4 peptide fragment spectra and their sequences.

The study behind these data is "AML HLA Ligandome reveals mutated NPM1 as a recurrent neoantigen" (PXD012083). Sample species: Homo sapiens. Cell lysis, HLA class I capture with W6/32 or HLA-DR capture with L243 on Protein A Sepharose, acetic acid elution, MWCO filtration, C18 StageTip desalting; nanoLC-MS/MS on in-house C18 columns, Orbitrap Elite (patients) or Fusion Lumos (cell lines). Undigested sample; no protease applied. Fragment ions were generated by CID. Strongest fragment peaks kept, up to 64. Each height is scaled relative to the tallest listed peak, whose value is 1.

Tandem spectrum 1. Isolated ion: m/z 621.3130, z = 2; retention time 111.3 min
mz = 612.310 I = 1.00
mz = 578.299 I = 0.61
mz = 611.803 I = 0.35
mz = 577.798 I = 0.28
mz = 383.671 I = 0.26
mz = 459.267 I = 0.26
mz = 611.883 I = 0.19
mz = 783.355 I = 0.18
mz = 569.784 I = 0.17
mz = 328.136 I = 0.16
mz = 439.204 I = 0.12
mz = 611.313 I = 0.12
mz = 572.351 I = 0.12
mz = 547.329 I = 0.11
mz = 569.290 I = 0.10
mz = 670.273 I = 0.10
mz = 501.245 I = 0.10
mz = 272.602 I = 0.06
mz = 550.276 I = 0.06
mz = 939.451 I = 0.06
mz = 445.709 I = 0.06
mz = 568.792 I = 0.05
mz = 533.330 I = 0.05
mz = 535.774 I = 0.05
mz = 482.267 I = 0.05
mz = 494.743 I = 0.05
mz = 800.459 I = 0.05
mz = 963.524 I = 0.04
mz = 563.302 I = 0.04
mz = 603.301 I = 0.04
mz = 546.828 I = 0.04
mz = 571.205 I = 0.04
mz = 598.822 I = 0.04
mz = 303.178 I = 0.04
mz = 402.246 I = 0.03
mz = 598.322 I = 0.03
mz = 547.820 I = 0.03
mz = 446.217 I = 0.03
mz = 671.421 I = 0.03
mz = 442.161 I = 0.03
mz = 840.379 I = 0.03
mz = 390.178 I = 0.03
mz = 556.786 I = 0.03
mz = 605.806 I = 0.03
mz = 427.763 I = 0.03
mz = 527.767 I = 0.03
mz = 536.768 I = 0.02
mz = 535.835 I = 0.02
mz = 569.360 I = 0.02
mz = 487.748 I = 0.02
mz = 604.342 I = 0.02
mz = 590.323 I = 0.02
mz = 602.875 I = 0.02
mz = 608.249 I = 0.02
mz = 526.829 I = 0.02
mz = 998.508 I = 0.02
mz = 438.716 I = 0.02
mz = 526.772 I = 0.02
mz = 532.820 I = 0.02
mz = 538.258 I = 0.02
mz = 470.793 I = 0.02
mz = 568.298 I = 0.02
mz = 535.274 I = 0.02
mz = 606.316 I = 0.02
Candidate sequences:
1. DYYEVLGVQR (prob. 99%)
Share of listed intensity explained: 35%
Marked peaks:
mz = 612.310 I = 1.00 id = p-H2O²⁺
mz = 578.299 I = 0.61 id = n/a
mz = 611.803 I = 0.35 id = n/a
mz = 577.798 I = 0.28 id = n/a
mz = 383.671 I = 0.26 id = n/a
mz = 459.267 I = 0.26 id = y4
mz = 611.883 I = 0.19 id = n/a
mz = 783.355 I = 0.18 id = b6
mz = 569.784 I = 0.17 id = n/a
mz = 328.136 I = 0.16 id = n/a
mz = 439.204 I = 0.12 id = n/a
mz = 611.313 I = 0.12 id = n/a
mz = 572.351 I = 0.12 id = y5
mz = 547.329 I = 0.11 id = n/a
mz = 569.290 I = 0.10 id = n/a
mz = 670.273 I = 0.10 id = b5
mz = 501.245 I = 0.10 id = n/a
mz = 272.602 I = 0.06 id = n/a
mz = 550.276 I = 0.06 id = n/a
mz = 939.451 I = 0.06 id = b8
mz = 445.709 I = 0.06 id = n/a
mz = 568.792 I = 0.05 id = n/a
mz = 533.330 I = 0.05 id = n/a
mz = 535.774 I = 0.05 id = n/a
mz = 482.267 I = 0.05 id = y8²⁺
mz = 494.743 I = 0.05 id = n/a
mz = 800.459 I = 0.05 id = y7
mz = 963.524 I = 0.04 id = y8
mz = 563.302 I = 0.04 id = n/a
mz = 603.301 I = 0.04 id = n/a
mz = 546.828 I = 0.04 id = n/a
mz = 571.205 I = 0.04 id = b4
mz = 598.822 I = 0.04 id = n/a
mz = 303.178 I = 0.04 id = y2
mz = 402.246 I = 0.03 id = y3
mz = 598.322 I = 0.03 id = n/a
mz = 547.820 I = 0.03 id = n/a
mz = 446.217 I = 0.03 id = n/a
mz = 671.421 I = 0.03 id = y6
mz = 442.161 I = 0.03 id = b3
mz = 840.379 I = 0.03 id = b7
mz = 390.178 I = 0.03 id = n/a
mz = 556.786 I = 0.03 id = n/a
mz = 605.806 I = 0.03 id = n/a
mz = 427.763 I = 0.03 id = n/a
mz = 527.767 I = 0.03 id = n/a
mz = 536.768 I = 0.02 id = n/a
mz = 535.835 I = 0.02 id = n/a
mz = 569.360 I = 0.02 id = n/a
mz = 487.748 I = 0.02 id = n/a
mz = 604.342 I = 0.02 id = n/a
mz = 590.323 I = 0.02 id = n/a
mz = 602.875 I = 0.02 id = n/a
mz = 608.249 I = 0.02 id = n/a
mz = 526.829 I = 0.02 id = n/a
mz = 998.508 I = 0.02 id = n/a
mz = 438.716 I = 0.02 id = n/a
mz = 526.772 I = 0.02 id = n/a
mz = 532.820 I = 0.02 id = n/a
mz = 538.258 I = 0.02 id = n/a
mz = 470.793 I = 0.02 id = n/a
mz = 568.298 I = 0.02 id = n/a
mz = 535.274 I = 0.02 id = n/a
mz = 606.316 I = 0.02 id = n/a

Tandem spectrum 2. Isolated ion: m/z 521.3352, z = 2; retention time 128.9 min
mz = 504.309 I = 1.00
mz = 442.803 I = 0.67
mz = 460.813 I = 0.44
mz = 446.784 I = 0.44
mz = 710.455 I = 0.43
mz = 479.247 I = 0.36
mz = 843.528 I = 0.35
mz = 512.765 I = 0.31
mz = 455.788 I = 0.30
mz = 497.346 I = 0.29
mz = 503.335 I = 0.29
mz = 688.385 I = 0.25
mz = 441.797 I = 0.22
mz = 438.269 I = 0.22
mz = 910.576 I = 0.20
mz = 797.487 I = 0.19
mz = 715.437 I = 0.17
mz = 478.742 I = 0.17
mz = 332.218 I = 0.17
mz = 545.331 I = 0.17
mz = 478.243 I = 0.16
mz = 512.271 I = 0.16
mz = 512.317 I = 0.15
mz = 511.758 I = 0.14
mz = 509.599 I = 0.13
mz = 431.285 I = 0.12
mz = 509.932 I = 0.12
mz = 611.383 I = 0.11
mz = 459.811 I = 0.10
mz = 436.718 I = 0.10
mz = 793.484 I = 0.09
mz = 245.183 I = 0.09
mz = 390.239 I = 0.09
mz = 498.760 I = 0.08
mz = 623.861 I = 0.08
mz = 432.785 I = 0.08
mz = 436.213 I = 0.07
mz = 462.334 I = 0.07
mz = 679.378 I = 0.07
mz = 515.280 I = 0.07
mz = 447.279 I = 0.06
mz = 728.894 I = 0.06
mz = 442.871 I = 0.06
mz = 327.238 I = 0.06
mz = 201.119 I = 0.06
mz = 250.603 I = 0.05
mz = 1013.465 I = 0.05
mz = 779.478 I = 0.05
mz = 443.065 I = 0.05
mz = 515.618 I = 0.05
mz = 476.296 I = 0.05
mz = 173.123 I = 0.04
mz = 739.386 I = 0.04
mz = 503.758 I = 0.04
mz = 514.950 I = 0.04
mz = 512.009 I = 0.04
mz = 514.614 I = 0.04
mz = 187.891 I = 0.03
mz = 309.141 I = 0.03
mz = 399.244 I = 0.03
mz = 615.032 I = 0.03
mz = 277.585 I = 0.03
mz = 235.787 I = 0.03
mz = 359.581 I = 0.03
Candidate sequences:
1. VVKVANVSLL (prob. 99%)
Share of listed intensity explained: 34%
Marked peaks:
mz = 504.309 I = 1.00 id = n/a
mz = 442.803 I = 0.67 id = n/a
mz = 460.813 I = 0.44 id = n/a
mz = 446.784 I = 0.44 id = b9-H2O²⁺
mz = 710.455 I = 0.43 id = b7
mz = 479.247 I = 0.36 id = n/a
mz = 843.528 I = 0.35 id = y8
mz = 512.765 I = 0.31 id = n/a
mz = 455.788 I = 0.30 id = b9²⁺
mz = 497.346 I = 0.29 id = b5
mz = 503.335 I = 0.29 id = n/a
mz = 688.385 I = 0.25 id = n/a
mz = 441.797 I = 0.22 id = n/a
mz = 438.269 I = 0.22 id = n/a
mz = 910.576 I = 0.20 id = b9
mz = 797.487 I = 0.19 id = b8
mz = 715.437 I = 0.17 id = y7
mz = 478.742 I = 0.17 id = n/a
mz = 332.218 I = 0.17 id = y3
mz = 545.331 I = 0.17 id = y5
mz = 478.243 I = 0.16 id = n/a
mz = 512.271 I = 0.16 id = n/a
mz = 512.317 I = 0.15 id = n/a
mz = 511.758 I = 0.14 id = n/a
mz = 509.599 I = 0.13 id = n/a
mz = 431.285 I = 0.12 id = y4
mz = 509.932 I = 0.12 id = n/a
mz = 611.383 I = 0.11 id = b6
mz = 459.811 I = 0.10 id = n/a
mz = 436.718 I = 0.10 id = n/a
mz = 793.484 I = 0.09 id = n/a
mz = 245.183 I = 0.09 id = y2
mz = 390.239 I = 0.09 id = b8-H2O²⁺
mz = 498.760 I = 0.08 id = n/a
mz = 623.861 I = 0.08 id = n/a
mz = 432.785 I = 0.08 id = n/a
mz = 436.213 I = 0.07 id = n/a
mz = 462.334 I = 0.07 id = n/a
mz = 679.378 I = 0.07 id = n/a
mz = 515.280 I = 0.07 id = n/a
mz = 447.279 I = 0.06 id = b9-NH3²⁺
mz = 728.894 I = 0.06 id = n/a
mz = 442.871 I = 0.06 id = n/a
mz = 327.238 I = 0.06 id = b3
mz = 201.119 I = 0.06 id = n/a
mz = 250.603 I = 0.05 id = n/a
mz = 1013.465 I = 0.05 id = n/a
mz = 779.478 I = 0.05 id = b8-H2O
mz = 443.065 I = 0.05 id = n/a
mz = 515.618 I = 0.05 id = n/a
mz = 476.296 I = 0.05 id = n/a
mz = 173.123 I = 0.04 id = n/a
mz = 739.386 I = 0.04 id = n/a
mz = 503.758 I = 0.04 id = n/a
mz = 514.950 I = 0.04 id = n/a
mz = 512.009 I = 0.04 id = n/a
mz = 514.614 I = 0.04 id = n/a
mz = 187.891 I = 0.03 id = n/a
mz = 309.141 I = 0.03 id = n/a
mz = 399.244 I = 0.03 id = b8²⁺
mz = 615.032 I = 0.03 id = n/a
mz = 277.585 I = 0.03 id = n/a
mz = 235.787 I = 0.03 id = n/a
mz = 359.581 I = 0.03 id = n/a

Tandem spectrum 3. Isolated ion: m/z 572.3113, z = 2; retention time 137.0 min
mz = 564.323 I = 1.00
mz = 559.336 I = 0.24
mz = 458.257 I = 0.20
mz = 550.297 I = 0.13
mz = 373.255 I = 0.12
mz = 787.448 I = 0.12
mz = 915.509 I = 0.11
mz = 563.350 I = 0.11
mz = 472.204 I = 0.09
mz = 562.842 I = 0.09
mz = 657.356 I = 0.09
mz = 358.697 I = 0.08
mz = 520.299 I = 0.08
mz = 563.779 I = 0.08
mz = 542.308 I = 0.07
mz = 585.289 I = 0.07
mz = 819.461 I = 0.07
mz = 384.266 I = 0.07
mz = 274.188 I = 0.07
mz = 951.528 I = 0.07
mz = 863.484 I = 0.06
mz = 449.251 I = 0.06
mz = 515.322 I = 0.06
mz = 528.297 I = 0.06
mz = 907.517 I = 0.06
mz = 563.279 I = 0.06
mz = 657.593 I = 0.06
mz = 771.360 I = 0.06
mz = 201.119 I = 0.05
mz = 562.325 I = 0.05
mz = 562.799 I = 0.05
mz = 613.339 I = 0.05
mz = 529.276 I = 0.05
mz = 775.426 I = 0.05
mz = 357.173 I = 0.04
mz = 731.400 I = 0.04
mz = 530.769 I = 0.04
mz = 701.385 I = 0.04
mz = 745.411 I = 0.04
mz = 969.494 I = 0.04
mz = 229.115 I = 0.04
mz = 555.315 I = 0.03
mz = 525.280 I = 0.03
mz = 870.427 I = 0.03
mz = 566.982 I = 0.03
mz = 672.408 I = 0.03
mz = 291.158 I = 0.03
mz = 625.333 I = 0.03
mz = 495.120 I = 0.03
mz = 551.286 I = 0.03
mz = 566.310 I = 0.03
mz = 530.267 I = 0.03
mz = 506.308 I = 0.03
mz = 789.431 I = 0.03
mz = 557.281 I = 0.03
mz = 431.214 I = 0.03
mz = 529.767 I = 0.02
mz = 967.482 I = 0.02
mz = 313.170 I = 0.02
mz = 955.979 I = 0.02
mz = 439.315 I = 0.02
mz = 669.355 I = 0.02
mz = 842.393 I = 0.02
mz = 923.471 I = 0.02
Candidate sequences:
1. DIQDIWVVR (prob. 99%)
Share of listed intensity explained: 30%
Marked peaks:
mz = 564.323 I = 1.00 id = n/a
mz = 559.336 I = 0.24 id = y4
mz = 458.257 I = 0.20 id = y7²⁺
mz = 550.297 I = 0.13 id = n/a
mz = 373.255 I = 0.12 id = y3
mz = 787.448 I = 0.12 id = y6
mz = 915.509 I = 0.11 id = y7
mz = 563.350 I = 0.11 id = n/a
mz = 472.204 I = 0.09 id = b4
mz = 562.842 I = 0.09 id = n/a
mz = 657.356 I = 0.09 id = n/a
mz = 358.697 I = 0.08 id = n/a
mz = 520.299 I = 0.08 id = n/a
mz = 563.779 I = 0.08 id = n/a
mz = 542.308 I = 0.07 id = y4-NH3
mz = 585.289 I = 0.07 id = b5
mz = 819.461 I = 0.07 id = n/a
mz = 384.266 I = 0.07 id = n/a
mz = 274.188 I = 0.07 id = y2
mz = 951.528 I = 0.07 id = n/a
mz = 863.484 I = 0.06 id = n/a
mz = 449.251 I = 0.06 id = y7-H2O²⁺
mz = 515.322 I = 0.06 id = n/a
mz = 528.297 I = 0.06 id = n/a
mz = 907.517 I = 0.06 id = n/a
mz = 563.279 I = 0.06 id = n/a
mz = 657.593 I = 0.06 id = n/a
mz = 771.360 I = 0.06 id = b6
mz = 201.119 I = 0.05 id = n/a
mz = 562.325 I = 0.05 id = n/a
mz = 562.799 I = 0.05 id = n/a
mz = 613.339 I = 0.05 id = n/a
mz = 529.276 I = 0.05 id = n/a
mz = 775.426 I = 0.05 id = n/a
mz = 357.173 I = 0.04 id = b3
mz = 731.400 I = 0.04 id = n/a
mz = 530.769 I = 0.04 id = n/a
mz = 701.385 I = 0.04 id = n/a
mz = 745.411 I = 0.04 id = n/a
mz = 969.494 I = 0.04 id = b8
mz = 229.115 I = 0.04 id = b2
mz = 555.315 I = 0.03 id = n/a
mz = 525.280 I = 0.03 id = n/a
mz = 870.427 I = 0.03 id = b7
mz = 566.982 I = 0.03 id = n/a
mz = 672.408 I = 0.03 id = y5
mz = 291.158 I = 0.03 id = n/a
mz = 625.333 I = 0.03 id = n/a
mz = 495.120 I = 0.03 id = n/a
mz = 551.286 I = 0.03 id = n/a
mz = 566.310 I = 0.03 id = n/a
mz = 530.267 I = 0.03 id = n/a
mz = 506.308 I = 0.03 id = n/a
mz = 789.431 I = 0.03 id = n/a
mz = 557.281 I = 0.03 id = n/a
mz = 431.214 I = 0.03 id = n/a
mz = 529.767 I = 0.02 id = n/a
mz = 967.482 I = 0.02 id = n/a
mz = 313.170 I = 0.02 id = n/a
mz = 955.979 I = 0.02 id = n/a
mz = 439.315 I = 0.02 id = n/a
mz = 669.355 I = 0.02 id = n/a
mz = 842.393 I = 0.02 id = n/a
mz = 923.471 I = 0.02 id = n/a

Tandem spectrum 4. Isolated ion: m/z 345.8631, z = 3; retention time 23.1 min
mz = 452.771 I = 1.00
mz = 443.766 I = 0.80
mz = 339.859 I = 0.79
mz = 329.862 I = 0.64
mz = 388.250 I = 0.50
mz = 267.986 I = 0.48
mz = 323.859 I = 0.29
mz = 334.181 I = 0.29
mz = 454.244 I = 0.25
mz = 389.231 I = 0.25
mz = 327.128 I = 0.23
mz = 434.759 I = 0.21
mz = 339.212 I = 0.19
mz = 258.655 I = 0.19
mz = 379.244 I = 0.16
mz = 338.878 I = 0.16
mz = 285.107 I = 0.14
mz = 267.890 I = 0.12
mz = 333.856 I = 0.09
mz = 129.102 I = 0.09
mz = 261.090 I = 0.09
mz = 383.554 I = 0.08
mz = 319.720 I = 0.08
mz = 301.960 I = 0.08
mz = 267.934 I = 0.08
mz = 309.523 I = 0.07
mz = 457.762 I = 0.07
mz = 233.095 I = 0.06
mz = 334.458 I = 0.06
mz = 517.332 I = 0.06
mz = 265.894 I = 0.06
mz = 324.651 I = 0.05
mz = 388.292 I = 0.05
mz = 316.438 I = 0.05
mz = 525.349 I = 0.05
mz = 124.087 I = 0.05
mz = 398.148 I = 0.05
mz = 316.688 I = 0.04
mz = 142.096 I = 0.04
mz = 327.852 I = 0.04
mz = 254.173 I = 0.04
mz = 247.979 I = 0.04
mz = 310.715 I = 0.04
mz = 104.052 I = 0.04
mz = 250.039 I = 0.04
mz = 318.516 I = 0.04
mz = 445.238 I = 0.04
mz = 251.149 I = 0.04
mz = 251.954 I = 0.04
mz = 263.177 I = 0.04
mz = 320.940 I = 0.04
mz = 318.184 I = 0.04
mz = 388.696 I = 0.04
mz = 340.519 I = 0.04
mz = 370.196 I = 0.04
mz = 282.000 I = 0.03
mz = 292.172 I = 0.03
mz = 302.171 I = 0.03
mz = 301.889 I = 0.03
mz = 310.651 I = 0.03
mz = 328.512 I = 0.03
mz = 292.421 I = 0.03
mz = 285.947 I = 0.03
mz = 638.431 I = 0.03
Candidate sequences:
1. MEHIHKLK (prob. 99%)
Share of listed intensity explained: 45%
Marked peaks:
mz = 452.771 I = 1.00 id = y7²⁺
mz = 443.766 I = 0.80 id = y7-H2O²⁺
mz = 339.859 I = 0.79 id = p-H2O³⁺
mz = 329.862 I = 0.64 id = n/a
mz = 388.250 I = 0.50 id = y6²⁺
mz = 267.986 I = 0.48 id = n/a
mz = 323.859 I = 0.29 id = n/a
mz = 334.181 I = 0.29 id = n/a
mz = 454.244 I = 0.25 id = n/a
mz = 389.231 I = 0.25 id = n/a
mz = 327.128 I = 0.23 id = n/a
mz = 434.759 I = 0.21 id = n/a
mz = 339.212 I = 0.19 id = n/a
mz = 258.655 I = 0.19 id = n/a
mz = 379.244 I = 0.16 id = int IHK
mz = 338.878 I = 0.16 id = n/a
mz = 285.107 I = 0.14 id = n/a
mz = 267.890 I = 0.12 id = n/a
mz = 333.856 I = 0.09 id = n/a
mz = 129.102 I = 0.09 id = y1-H2O
mz = 261.090 I = 0.09 id = b2
mz = 383.554 I = 0.08 id = n/a
mz = 319.720 I = 0.08 id = y5²⁺
mz = 301.960 I = 0.08 id = n/a
mz = 267.934 I = 0.08 id = n/a
mz = 309.523 I = 0.07 id = n/a
mz = 457.762 I = 0.07 id = n/a
mz = 233.095 I = 0.06 id = a2
mz = 334.458 I = 0.06 id = n/a
mz = 517.332 I = 0.06 id = n/a
mz = 265.894 I = 0.06 id = n/a
mz = 324.651 I = 0.05 id = b5²⁺
mz = 388.292 I = 0.05 id = y3
mz = 316.438 I = 0.05 id = n/a
mz = 525.349 I = 0.05 id = y4
mz = 124.087 I = 0.05 id = n/a
mz = 398.148 I = 0.05 id = b3
mz = 316.688 I = 0.04 id = n/a
mz = 142.096 I = 0.04 id = n/a
mz = 327.852 I = 0.04 id = n/a
mz = 254.173 I = 0.04 id = n/a
mz = 247.979 I = 0.04 id = n/a
mz = 310.715 I = 0.04 id = n/a
mz = 104.052 I = 0.04 id = immonium M
mz = 250.039 I = 0.04 id = n/a
mz = 318.516 I = 0.04 id = n/a
mz = 445.238 I = 0.04 id = b7²⁺
mz = 251.149 I = 0.04 id = int HI
mz = 251.954 I = 0.04 id = n/a
mz = 263.177 I = 0.04 id = y4²⁺
mz = 320.940 I = 0.04 id = n/a
mz = 318.184 I = 0.04 id = n/a
mz = 388.696 I = 0.04 id = b6²⁺
mz = 340.519 I = 0.04 id = n/a
mz = 370.196 I = 0.04 id = n/a
mz = 282.000 I = 0.03 id = n/a
mz = 292.172 I = 0.03 id = n/a
mz = 302.171 I = 0.03 id = n/a
mz = 301.889 I = 0.03 id = n/a
mz = 310.651 I = 0.03 id = n/a
mz = 328.512 I = 0.03 id = n/a
mz = 292.421 I = 0.03 id = n/a
mz = 285.947 I = 0.03 id = n/a
mz = 638.431 I = 0.03 id = y5